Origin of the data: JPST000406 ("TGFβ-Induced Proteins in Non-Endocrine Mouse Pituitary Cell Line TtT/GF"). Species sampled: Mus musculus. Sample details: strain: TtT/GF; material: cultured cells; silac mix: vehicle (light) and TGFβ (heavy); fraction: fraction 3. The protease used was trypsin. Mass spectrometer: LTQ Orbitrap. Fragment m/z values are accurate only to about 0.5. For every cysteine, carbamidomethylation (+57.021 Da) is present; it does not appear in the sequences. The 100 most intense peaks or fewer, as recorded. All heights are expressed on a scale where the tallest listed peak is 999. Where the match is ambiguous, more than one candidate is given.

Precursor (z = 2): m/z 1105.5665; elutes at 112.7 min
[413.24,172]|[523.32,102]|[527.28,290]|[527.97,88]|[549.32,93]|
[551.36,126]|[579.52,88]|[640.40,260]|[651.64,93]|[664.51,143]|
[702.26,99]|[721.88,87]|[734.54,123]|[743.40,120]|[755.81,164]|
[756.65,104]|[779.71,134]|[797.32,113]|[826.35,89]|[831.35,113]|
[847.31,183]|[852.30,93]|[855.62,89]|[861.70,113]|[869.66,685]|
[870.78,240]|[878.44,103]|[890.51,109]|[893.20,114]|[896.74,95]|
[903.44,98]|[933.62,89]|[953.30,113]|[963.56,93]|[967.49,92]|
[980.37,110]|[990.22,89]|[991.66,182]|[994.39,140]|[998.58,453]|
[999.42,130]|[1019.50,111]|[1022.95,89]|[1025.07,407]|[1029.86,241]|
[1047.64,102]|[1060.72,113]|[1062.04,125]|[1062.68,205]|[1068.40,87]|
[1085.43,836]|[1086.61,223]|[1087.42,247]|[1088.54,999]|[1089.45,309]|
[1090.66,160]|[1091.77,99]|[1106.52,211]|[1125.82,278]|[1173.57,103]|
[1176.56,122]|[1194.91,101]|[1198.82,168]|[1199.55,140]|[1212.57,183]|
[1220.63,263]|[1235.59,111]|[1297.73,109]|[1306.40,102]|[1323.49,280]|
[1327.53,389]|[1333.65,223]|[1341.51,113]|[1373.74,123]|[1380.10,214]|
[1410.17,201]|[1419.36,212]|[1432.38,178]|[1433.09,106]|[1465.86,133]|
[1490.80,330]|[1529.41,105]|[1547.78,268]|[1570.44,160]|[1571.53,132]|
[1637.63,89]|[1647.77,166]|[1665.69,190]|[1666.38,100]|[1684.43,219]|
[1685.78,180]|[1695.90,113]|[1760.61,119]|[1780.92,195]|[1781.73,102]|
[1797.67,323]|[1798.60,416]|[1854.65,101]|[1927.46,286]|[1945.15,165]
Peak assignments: 413.24 y3 +FIK[Label:13C(6)], 527.28 y4 +N, 640.40 y5 +L, 869.66 y7 +ND, 998.58 y8 +E, 1085.43 y9 +S, 1198.82 y10 +L, 1327.53 y11 +E, 664.51 y11++, 1490.80 y12 +Y, 1637.63 y13 +F, 1062.04 y18++, 1212.57 b11, 1341.51 b12 +E, 1797.67 b16, 702.26 b7-H2O, 994.39 b9-H2O, 870.78 y7 isotope, 999.42 y8 isotope, 1086.61 y9 isotope, 1798.60 b16 isotope
Peptide: STAISLFYELSENDLNFIK[Label:13C(6)] (prob. 0.99)
Elemental formula: C95[13C]6H154N22O33 | Calculated monoisotopic mass: 2209.1250 Da | Explained intensity: 32% | Taxon: Mus musculus | Neutral mass: 2209.118 Da